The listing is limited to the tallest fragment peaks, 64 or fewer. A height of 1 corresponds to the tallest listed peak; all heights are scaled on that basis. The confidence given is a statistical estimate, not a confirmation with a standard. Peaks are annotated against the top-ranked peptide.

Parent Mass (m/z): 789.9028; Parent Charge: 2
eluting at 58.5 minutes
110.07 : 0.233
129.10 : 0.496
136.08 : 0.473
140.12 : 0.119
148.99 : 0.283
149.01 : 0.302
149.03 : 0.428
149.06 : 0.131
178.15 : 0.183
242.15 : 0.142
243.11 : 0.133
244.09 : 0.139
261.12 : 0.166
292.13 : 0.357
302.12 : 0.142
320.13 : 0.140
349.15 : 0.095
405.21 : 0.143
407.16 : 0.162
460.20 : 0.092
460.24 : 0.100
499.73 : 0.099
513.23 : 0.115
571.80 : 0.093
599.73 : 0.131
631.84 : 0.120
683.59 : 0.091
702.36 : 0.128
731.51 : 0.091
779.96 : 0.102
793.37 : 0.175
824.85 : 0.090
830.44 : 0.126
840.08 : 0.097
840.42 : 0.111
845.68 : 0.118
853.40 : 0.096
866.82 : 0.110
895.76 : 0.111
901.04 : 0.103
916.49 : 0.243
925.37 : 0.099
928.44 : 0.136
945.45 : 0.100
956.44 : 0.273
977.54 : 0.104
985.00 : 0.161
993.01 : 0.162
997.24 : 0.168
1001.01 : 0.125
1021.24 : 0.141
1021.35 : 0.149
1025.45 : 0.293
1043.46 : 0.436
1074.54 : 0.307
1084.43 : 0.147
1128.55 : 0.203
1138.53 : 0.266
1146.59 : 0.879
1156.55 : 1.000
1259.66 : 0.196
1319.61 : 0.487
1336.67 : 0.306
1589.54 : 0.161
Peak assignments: y4 460.24, y6 702.36, y8 916.49, y10 1146.59, y11 1259.66, b3 320.13, b3-18 302.12, a3 292.13
Proposed sequence: TSMITETIIETDKP, 90%
Formula: C67H115N15O26S
Precursor mass error: +3.3 ppm
Explained intensity: 17%
Cleavages seen: 5 of 13
Species: Bos taurus
Residues the ladder does not order: T1-M3, T5-E6, T7-I8, I9-E10, T11-P14
Further peaks fit a co-eluting peptide: KDSEYGLYSIYQGG (2+, m/z 790.37): y3 261.12, b4 460.20, b7 793.37, b8 956.44, b9 1043.46, b10 1156.55, b11 1319.61

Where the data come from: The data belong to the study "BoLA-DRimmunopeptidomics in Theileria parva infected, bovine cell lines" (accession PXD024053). The sample material stems from Bos taurus. Cell lysis, BoLA-I depletion then BoLA-DR immunoaffinity capture (ILA-21), acid elution, RP-HPLC fractionation with odd/even pooling; nanoLC-MS/MS on PepMap C18, HCD top20 on Orbitrap Fusion Lumos or Q Exactive HF-X. Peptides analyzed as is, no protease digest.